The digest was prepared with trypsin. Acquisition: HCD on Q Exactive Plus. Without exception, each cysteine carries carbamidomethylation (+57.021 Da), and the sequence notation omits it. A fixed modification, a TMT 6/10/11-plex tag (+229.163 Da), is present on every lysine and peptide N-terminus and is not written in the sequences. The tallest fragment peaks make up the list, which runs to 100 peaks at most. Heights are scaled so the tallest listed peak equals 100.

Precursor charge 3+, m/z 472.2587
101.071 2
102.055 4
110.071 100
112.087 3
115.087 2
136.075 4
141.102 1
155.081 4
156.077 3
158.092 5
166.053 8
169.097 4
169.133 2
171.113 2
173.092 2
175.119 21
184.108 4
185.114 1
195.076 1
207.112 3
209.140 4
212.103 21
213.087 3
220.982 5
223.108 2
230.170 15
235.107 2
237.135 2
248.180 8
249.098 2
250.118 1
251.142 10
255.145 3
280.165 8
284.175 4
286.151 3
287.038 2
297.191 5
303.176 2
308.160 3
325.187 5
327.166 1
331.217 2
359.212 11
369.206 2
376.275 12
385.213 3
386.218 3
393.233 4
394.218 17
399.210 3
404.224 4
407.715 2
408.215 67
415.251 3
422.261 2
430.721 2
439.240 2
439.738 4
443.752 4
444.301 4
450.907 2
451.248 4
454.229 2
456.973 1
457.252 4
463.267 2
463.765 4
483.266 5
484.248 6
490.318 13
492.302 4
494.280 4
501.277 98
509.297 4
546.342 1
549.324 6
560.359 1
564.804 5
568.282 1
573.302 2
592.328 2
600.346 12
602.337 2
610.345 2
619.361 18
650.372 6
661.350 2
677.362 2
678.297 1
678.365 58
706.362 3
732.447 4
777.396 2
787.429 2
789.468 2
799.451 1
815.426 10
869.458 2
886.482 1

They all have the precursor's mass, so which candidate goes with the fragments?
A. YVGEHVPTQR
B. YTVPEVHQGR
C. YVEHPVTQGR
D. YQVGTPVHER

A (YVGEHVPTQR). Ion matches (b and y): 13 for A, 4 for B, 4 for C and 2 for D.

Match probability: 99%
Peak annotations: Imm-Q 101.071, Imm-E 102.055, Imm-H 110.071, Imm-R-17 112.087, Imm-Y 136.075, y1-17 158.092, y1 175.119, int. HV-28 209.140, intact tag 230.170, int. HV 237.135, y4^2 251.142, y2-17 286.151, y2 303.176, int. PTQ 327.166, y6^2 369.206, y3-18 386.218, b1 393.233, b5-18^2 399.210, y3 404.224, b5^2 408.215, y4-18 483.266, y4-17 484.248, b2 492.302, y4 501.277, b3 549.324, y5 600.346, a4 650.372, b4 678.365, a5 787.429, b5 815.426